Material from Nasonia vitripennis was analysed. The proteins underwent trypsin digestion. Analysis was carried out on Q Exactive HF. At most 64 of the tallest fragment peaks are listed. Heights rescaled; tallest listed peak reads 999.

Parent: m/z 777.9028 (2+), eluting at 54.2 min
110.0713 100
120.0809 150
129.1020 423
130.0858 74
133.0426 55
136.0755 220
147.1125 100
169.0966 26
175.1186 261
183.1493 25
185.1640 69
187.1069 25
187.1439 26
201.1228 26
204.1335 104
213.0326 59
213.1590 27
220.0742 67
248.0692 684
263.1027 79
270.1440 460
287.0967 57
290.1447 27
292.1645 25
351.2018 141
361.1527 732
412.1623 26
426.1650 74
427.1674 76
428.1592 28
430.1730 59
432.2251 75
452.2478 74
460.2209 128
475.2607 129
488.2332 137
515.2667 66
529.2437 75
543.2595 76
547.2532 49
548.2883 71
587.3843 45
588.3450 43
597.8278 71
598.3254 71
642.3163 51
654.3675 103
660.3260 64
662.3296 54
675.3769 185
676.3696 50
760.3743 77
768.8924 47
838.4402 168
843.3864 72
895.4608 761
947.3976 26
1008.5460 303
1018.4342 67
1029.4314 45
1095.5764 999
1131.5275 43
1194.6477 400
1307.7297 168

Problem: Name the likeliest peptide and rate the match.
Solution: SC[Carbamidomethyl]LVSLGYSIGKDR
Confidence: 0.99

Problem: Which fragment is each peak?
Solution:
175.1186: y1
290.1447: y2
475.2607: y4
588.3450: y5
675.3769: y6
838.4402: y7
895.4608: y8
1008.5460: y9
1095.5764: y10
548.2883: y10²⁺
1194.6477: y11
597.8278: y11²⁺
1307.7297: y12
654.3675: y12²⁺
248.0692: b2
361.1527: b3
460.2209: b4
547.2532: b5
529.2437: b5-H2O
220.0742: a2
432.2251: a4
768.8924: p-H2O²⁺
169.0966: internal-VS-H2O
185.1640: internal-LV-CO
187.1069: internal-VS
201.1228: internal-SL
213.1590: internal-LV
133.0426: Imm-C(cam)
136.0755: Imm-Y
598.3254: y11²⁺ M+1